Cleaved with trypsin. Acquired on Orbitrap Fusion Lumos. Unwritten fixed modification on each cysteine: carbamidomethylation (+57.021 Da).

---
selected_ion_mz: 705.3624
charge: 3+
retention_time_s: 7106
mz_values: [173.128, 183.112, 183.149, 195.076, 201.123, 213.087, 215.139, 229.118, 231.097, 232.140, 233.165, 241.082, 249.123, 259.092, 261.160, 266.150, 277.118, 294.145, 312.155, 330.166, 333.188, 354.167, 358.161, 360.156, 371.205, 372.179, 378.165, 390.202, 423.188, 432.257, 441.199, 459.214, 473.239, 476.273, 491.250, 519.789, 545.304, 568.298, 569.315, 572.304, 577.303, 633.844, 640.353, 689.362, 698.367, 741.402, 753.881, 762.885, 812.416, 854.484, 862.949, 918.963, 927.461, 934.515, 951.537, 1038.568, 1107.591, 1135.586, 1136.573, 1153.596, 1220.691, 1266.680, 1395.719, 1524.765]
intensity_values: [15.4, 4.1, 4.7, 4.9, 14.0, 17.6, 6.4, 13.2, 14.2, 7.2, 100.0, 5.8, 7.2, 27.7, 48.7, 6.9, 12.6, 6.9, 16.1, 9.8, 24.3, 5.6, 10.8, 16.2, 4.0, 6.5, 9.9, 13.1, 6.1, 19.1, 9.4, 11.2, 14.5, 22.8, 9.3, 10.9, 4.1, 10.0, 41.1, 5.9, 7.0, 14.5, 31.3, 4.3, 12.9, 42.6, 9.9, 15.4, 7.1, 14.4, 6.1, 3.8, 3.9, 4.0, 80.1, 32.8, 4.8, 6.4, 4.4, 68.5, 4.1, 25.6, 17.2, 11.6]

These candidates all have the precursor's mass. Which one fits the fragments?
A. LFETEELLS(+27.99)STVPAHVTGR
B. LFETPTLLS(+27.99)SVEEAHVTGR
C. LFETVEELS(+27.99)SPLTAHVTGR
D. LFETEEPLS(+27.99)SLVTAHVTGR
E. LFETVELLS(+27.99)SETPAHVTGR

C fits best.

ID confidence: 90%
Annotation: int. TV-CO (173.128), int. TV-H2O (183.112), int. TV (201.123), int. ET-H2O (213.087), int. LT (215.139), int. VE (229.118), int. ET (231.097), y2 (232.140), a2 (233.165), int. EE-H2O (241.082), int. FE-CO (249.123), int. EE (259.092), b2 (261.160), int. FE (277.118), int. ETV-H2O (312.155), int. ETV (330.166), y3 (333.188), int. EEL-H2O (354.167), int. VEE (358.161), int. FET-H2O (360.156), y7++ (371.205), int. EEL (372.179), int. FET (378.165), b3 (390.202), y4 (432.257), b4-H2O (473.239), y9++ (476.273), b4 (491.250), y10++ (519.789), y11-H2O++ (568.298), y5 (569.315), b5-H2O (572.304), y11++ (577.303), y12++ (633.844), y6 (640.353), y13-H2O++ (689.362), y13++ (698.367), y7 (741.402), y14-H2O++ (753.881), y14++ (762.885), y15++ (812.416), y8 (854.484), y16++ (862.949), y17++ (927.461), y9-NH3 (934.515), y9 (951.537), y10 (1038.568), y11-H2O (1135.586), y11-NH3 (1136.573), y11 (1153.596), y12 (1266.680), y13 (1395.719), y14 (1524.765)